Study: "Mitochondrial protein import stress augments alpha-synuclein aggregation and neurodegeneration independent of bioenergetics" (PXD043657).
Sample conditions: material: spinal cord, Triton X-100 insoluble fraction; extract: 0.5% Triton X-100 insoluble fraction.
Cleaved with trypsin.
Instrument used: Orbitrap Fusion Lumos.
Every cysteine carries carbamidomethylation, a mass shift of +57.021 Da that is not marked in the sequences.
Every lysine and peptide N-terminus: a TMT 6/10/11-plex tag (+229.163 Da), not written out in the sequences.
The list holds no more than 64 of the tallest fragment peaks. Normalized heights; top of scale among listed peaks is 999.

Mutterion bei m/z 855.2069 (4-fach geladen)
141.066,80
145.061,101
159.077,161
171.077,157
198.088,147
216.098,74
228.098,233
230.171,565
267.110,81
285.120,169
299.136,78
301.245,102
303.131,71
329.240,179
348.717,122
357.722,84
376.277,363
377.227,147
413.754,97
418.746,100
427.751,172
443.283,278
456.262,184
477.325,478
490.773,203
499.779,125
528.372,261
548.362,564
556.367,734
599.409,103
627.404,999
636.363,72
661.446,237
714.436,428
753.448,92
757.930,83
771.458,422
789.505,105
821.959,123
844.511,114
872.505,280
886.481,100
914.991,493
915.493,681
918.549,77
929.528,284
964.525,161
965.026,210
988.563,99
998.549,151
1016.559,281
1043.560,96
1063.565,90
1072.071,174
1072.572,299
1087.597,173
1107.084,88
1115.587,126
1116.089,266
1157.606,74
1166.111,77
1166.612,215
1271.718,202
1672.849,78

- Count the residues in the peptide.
  A total of 32 residues.

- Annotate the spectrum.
  141.066 = AS-H2O internal; 145.061 = SG internal; 159.077 = AS internal; 198.088 = QS-H2O internal; 216.098 = QS internal; 230.171 = whole tag; 301.245 = a1; 303.131 = SGTG internal; 329.240 = b1; 376.277 = y1; 443.283 = b3; 477.325 = y2; 528.372 = a4; 548.362 = y3; 556.367 = b4; 599.409 = a5; 627.404 = b5; 636.363 = y10 2+; 661.446 = y4; 714.436 = b6; 753.448 = b7-H2O; 757.930 = y12 2+; 771.458 = b7; 789.505 = y5; 821.959 = y13 2+; 844.511 = a8; 872.505 = b8; 886.481 = y14 2+; 914.991 = y15 2+; 915.493 = y15 2+ isotope; 918.549 = y6; 929.528 = b9; 964.525 = y16 2+; 965.026 = y16 2+ isotope; 988.563 = a10; 998.549 = b10-H2O; 1016.559 = b10; 1043.560 = y18 2+; 1063.565 = y19-NH3 2+; 1072.071 = y19 2+; 1072.572 = y19 2+ isotope; 1087.597 = b11; 1107.084 = y20-NH3 2+; 1115.587 = y20 2+; 1116.089 = y20 2+ isotope; 1157.606 = y21-NH3 2+; 1166.111 = y21 2+; 1271.718 = y10

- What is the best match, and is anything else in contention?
  VGGLASGTGSATSGGTVGEQSRPGAQEQLATK - firm, 99%

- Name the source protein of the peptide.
  Gap junction gamma-2 protein (Gjc2, Q8BQU6), residues 388 to 419 (not unique: other genes encoding it, 1).

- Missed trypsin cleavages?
  Missed sites: 0.

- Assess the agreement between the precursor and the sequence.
  Calculated m/z: 855.2048; error: +2.4 ppm.

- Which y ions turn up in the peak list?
  y1, y2, y3, y4, y5, y6, y10, y12, y13, y14, y15, y16, y18, y19, y20 and y21.